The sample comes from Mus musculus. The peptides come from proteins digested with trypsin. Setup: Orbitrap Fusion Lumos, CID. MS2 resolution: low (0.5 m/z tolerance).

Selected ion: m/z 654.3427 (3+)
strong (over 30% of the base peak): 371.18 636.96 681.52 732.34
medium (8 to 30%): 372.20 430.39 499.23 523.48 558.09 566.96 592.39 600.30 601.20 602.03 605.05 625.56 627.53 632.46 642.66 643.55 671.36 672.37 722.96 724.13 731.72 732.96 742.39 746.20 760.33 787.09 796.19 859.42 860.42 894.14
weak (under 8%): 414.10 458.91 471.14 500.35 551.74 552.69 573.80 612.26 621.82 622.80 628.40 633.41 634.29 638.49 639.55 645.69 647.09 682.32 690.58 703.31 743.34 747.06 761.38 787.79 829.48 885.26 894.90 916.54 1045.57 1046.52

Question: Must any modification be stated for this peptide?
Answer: Yes, record a TMT 6/10/11-plex tag on the N-terminus.

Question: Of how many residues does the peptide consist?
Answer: The peptide has 18 residues.

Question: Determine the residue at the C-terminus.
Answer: R = arginine.

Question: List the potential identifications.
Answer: [+229.1629]-SVSEAGVGESSAATQPVR, very strong

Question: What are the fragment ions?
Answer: b12-H2O(2+) at 636.96 | y3 at 371.18 | b13(2+) at 681.52 | b14(2+) at 732.34 | b10(2+) at 566.96 | b7 at 859.42 | y12(2+) or b11-H2O(2+) at 601.20 | y6 at 671.36 | b14-H2O(2+) at 722.96 | y10(2+) or b9(2+) at 523.48 | y12-H2O(2+) at 592.39 | y4 at 499.23 | y5 at 600.30 | b15(2+) at 796.19 | b17(2+) at 894.14 | b7 iso1 at 860.42 | y6 iso1 at 672.37 | b15-H2O(2+) at 787.09 | b6 at 760.33 | y7 at 742.39 | y3 iso1 at 372.20 | y8 at 829.48 | y4 iso1 at 500.35 | b6 iso1 at 761.38 | b5 at 703.31 | y11(2+) at 551.74

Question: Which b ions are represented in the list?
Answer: b5, b6, b7, b10, b13, b14, b15 and b17.